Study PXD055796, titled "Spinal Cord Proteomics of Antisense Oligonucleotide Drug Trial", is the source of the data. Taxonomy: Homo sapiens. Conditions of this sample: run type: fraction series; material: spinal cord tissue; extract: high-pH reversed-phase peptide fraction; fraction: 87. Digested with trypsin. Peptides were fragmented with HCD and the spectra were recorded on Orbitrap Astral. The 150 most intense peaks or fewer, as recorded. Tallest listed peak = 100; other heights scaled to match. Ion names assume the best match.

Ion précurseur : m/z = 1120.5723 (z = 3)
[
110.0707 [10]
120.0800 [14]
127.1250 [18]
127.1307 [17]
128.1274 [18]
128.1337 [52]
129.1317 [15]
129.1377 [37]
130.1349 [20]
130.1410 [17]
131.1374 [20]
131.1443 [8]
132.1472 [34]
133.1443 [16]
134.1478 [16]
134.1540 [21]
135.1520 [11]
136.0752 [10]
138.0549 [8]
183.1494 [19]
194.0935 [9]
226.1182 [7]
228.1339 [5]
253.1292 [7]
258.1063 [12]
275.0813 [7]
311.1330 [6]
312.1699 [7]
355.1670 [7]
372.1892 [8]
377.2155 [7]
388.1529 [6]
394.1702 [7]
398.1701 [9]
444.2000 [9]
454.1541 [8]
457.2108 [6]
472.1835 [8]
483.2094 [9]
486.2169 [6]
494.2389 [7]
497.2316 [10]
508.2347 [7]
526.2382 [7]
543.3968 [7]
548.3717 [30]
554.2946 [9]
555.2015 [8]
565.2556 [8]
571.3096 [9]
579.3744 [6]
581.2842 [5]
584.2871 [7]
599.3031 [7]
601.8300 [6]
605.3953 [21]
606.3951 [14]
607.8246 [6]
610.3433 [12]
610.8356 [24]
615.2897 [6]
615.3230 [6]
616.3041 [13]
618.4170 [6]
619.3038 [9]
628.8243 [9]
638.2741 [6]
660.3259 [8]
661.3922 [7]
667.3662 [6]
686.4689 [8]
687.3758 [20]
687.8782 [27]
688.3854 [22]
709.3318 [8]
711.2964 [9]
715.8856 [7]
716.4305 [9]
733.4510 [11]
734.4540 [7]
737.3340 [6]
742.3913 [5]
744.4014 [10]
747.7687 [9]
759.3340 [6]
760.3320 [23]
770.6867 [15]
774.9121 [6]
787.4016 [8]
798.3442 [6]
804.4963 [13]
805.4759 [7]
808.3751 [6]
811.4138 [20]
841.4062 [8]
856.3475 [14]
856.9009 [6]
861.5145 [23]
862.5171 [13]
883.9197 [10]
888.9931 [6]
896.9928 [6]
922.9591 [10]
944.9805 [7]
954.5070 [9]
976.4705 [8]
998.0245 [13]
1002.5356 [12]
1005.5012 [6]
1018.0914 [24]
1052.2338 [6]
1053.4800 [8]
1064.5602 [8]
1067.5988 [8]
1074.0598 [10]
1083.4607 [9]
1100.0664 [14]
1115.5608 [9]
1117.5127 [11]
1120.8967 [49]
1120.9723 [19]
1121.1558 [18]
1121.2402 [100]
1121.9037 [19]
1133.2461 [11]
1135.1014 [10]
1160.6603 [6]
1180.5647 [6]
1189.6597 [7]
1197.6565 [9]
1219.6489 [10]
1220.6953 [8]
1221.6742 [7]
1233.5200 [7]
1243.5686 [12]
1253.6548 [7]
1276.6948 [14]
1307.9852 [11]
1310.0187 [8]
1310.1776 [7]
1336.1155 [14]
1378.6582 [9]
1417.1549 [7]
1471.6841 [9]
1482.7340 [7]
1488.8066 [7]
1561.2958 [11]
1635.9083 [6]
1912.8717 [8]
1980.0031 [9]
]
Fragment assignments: y2 548.37 | y3 605.40 | y4 733.45 | y5 804.50 | y6 861.51 | y10^2+ 610.34 | y11 1276.69 | y12^2+ 687.38 | y13^2+ 715.89 | y14^2+ 744.40 | b5 599.30 | b6 759.33 | y4-NH3 716.43 | y10-NH3^2+ 601.83 | y21-NH3^2+ 1074.06 | b4-NH3 483.21 | b5-H2O 581.28 | b7-NH3 856.35 | a5 571.31 | imm(F) 120.08 | imm(Y) 136.08 | reporter ion 127.13 | reporter ion 127.13 | reporter ion 128.13 | reporter ion 128.13 | reporter ion 129.13 | reporter ion 129.14 | reporter ion 130.13 | reporter ion 130.14 | reporter ion 131.14 | reporter ion 131.14 | reporter ion 132.15 | reporter ion 133.14 | reporter ion 134.15 | reporter ion 134.15 | reporter ion 135.15 | y3 isotope 606.40 | y12^2+ isotope 687.88 | y12^2+ 2nd isotope 688.39 | y4 isotope 734.45 | y6 isotope 862.52
Sequence: ELEQVC[Carbamidomethyl]NPIISGLYQGAGGPGPGGFGAQGPK[TMTpro]
Assignment confidence: highly likely
Modifications: carbamidomethylation on C6 and a TMTpro tag on K31; Calculated mass: 3358.6941 Da; Precursor error: +0.3 ppm; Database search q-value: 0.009; Protein match: Heat shock 70 kDa protein 1A (HSPA1A, P0DMV8); Residues: 598-628; Organism: Homo sapiens; Observed mass: 3358.695 Da